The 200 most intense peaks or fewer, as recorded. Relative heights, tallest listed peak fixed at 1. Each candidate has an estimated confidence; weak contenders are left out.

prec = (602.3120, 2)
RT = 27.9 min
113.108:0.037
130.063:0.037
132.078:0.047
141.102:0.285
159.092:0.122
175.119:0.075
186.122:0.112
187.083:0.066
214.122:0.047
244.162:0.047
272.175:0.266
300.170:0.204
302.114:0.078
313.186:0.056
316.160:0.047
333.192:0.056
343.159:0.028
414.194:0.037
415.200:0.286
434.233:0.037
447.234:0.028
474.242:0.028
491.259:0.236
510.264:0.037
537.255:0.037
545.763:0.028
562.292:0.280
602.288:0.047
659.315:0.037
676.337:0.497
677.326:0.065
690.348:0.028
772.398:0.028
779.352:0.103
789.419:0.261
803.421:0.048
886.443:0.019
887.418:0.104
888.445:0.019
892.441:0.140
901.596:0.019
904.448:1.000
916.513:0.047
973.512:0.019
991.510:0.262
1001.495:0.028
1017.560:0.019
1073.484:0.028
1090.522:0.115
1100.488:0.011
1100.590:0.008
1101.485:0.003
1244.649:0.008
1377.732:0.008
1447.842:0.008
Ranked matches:
  LWDLNAGTSAR (firm, 99%)
Modified residues: none
Monoisotopic mass: 1202.6044 Da
Bonds covered: 9 of 10
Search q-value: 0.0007
Source protein: Guanine nucleotide-binding protein subunit beta-like protein (LOC101505459, A0A1S2YEL8)
Position in protein: 89-99
Species: Cicer arietinum
Stretches of unproven order: S9-A10
Assignments: 159.092 = imm W; 175.119 = y(1); 272.175 = a(2); 300.170 = b(2); 302.114 = int WD; 316.160 = y(3)-NH3; 333.192 = y(3); 343.159 = int DLN; 415.200 = b(3); 434.233 = y(4); 491.259 = y(5); 510.264 = b(4)-H2O; 537.255 = y(10)-NH3^2+; 545.763 = y(10)^2+; 562.292 = y(6); 659.315 = y(7)-NH3; 676.337 = y(7); 772.398 = y(8)-NH3; 789.419 = y(8); 886.443 = y(9)-H2O; 887.418 = y(9)-NH3; 904.448 = y(9); 1073.484 = y(10)-NH3; 1090.522 = y(10)

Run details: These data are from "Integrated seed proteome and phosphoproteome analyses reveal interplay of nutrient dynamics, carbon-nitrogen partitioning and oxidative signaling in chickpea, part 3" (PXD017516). Sample origin: Cicer arietinum. enzyme=trypsin. What were the spectra measured on? TripleTOF 6600.